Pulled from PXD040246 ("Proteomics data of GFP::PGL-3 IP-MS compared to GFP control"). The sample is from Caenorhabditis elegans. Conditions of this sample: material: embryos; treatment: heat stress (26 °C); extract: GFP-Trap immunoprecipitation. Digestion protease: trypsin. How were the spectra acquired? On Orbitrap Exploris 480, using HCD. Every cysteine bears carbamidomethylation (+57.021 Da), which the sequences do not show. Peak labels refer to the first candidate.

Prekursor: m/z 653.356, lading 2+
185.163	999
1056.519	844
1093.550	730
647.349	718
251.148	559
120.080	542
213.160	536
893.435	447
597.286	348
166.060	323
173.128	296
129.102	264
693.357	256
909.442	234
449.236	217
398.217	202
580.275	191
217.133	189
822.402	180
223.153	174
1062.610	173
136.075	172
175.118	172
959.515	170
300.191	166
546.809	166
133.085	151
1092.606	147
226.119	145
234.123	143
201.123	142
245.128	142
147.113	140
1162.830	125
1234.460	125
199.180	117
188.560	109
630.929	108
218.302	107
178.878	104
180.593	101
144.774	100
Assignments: 129.102 [y1-H2O+], 147.113 [y1+], 185.163 [a2+], 213.160 [b2+], 300.191 [b3+], 449.236 [y5+], 580.275 [y6+], 693.357 [y7+], 822.402 [y8+], 893.435 [y9+], 1093.550 [y11+]
Call: IVSLAEIMSAGSK [secure]
PTMs: none | Formula: C56H100N14O19S | Calculated mass: 1304.7010 Da | Intensity explained: 37% | Backbone bonds with an ion: 8 of 12 | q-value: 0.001 | Source protein: Phosphatidylinositol 4-kinase beta (pifk-1, Q20077) | Observed mass: 1304.697 Da | Stretches of unproven order: I1-V2, S9-S12